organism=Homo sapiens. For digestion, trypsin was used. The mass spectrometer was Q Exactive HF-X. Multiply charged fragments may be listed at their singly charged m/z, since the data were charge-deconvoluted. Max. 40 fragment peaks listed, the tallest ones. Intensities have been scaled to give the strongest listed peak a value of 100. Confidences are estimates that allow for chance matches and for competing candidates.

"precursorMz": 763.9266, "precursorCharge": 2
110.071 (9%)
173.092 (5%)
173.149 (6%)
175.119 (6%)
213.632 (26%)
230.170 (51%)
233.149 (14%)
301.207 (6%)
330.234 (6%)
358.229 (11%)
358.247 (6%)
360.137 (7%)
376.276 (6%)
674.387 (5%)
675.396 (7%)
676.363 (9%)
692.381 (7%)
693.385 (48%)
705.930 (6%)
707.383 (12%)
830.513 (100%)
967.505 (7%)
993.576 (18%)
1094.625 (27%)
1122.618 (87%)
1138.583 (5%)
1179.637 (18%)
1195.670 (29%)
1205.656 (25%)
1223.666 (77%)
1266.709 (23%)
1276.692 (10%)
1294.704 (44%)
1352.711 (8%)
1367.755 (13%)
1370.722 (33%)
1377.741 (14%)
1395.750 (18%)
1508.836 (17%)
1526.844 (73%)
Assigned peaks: 173.092 = TA internal; 230.170 = tag ion; 233.149 = y2; 330.234 = a1; 358.229 = b1; 830.513 = b3; 993.576 = b4; 1094.625 = a5; 1122.618 = b5; 1195.670 = a6; 1205.656 = b6-H2O; 1223.666 = b6; 1266.709 = a7; 1276.692 = b7-H2O; 1294.704 = b7; 1367.755 = a8; 1377.741 = b8-H2O; 1395.750 = b8; 1526.844 = precursor
Putative IDs:
  [TMT6plex]-QK[TMT6plex]DYETATL - 99%
PTMs: a TMT 6/10/11-plex tag on the N-terminus and a TMT 6/10/11-plex tag on K2
Chemical formula: C62[13C]8H113N13[15N]2O22
Mass error: -0.5 ppm
Share of listed intensity explained: 72%
Protein's organism: Homo sapiens
Termini: one end was not made by the enzyme
Residues the ladder does not order: K2-D3